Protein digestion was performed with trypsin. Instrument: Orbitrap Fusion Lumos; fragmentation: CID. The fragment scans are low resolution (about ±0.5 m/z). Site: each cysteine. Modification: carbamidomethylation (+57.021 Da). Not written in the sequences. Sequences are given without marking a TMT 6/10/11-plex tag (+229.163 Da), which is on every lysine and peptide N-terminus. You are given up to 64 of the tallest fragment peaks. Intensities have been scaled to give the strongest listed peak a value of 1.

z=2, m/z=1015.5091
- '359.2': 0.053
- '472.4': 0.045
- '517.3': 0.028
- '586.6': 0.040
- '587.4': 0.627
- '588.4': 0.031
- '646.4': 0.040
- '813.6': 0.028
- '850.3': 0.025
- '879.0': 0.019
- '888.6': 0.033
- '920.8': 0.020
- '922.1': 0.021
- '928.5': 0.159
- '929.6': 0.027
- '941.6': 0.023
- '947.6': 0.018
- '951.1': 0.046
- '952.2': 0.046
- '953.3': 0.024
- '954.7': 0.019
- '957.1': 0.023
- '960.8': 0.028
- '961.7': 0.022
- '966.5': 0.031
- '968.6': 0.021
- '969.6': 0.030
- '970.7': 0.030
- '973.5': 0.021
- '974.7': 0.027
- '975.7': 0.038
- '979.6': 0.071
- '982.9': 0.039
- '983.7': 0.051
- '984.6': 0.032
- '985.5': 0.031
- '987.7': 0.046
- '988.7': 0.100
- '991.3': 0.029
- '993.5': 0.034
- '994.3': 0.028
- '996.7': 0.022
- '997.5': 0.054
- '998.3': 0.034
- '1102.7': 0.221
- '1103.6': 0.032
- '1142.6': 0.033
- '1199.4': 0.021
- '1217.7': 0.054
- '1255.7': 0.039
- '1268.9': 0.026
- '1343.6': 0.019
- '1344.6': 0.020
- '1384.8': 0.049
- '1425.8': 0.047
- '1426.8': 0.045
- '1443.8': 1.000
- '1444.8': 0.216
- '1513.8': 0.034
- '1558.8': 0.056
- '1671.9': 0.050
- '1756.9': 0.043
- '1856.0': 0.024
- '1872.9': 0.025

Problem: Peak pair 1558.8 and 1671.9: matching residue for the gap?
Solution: The spacing of 113.1 matches leucine or isoleucine (L/I), whose residue mass is 113.1.

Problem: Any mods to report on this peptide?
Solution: No, none to report.

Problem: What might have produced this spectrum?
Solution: ELDPEDTLLEENEVR
Probability correct: 99%

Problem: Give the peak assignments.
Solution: 517.3 [y4]; 646.4 [y5]; 888.6 [y7]; 1102.7 [y9]; 1217.7 [y10]; 1443.8 [y12]; 1558.8 [y13]; 1671.9 [y14]; 359.2 [b1]; 472.4 [b2]; 587.4 [b3]; 813.6 [b5]; 928.5 [b6]; 1142.6 [b8]; 1255.7 [b9]; 1384.8 [b10]; 1513.8 [b11]; 1756.9 [b13]; 1856.0 [b14]; 983.7 [y8-H2O]; 1425.8 [y12-H2O]; 588.4 [b3 isotope]; 929.6 [b6 isotope]; 1103.6 [y9 isotope]; 1444.8 [y12 isotope]

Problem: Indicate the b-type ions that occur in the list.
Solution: b1, b2, b3, b5, b6, b8, b9, b10, b11, b13 and b14.

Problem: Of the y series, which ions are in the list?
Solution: y4, y5, y7, y9, y10, y12, y13 and y14.

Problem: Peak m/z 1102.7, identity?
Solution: m/z 1102.7 is labelled y9, which refers to the last 9 residues (TLLEENEVR), charge 1+.

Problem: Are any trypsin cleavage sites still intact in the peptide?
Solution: No.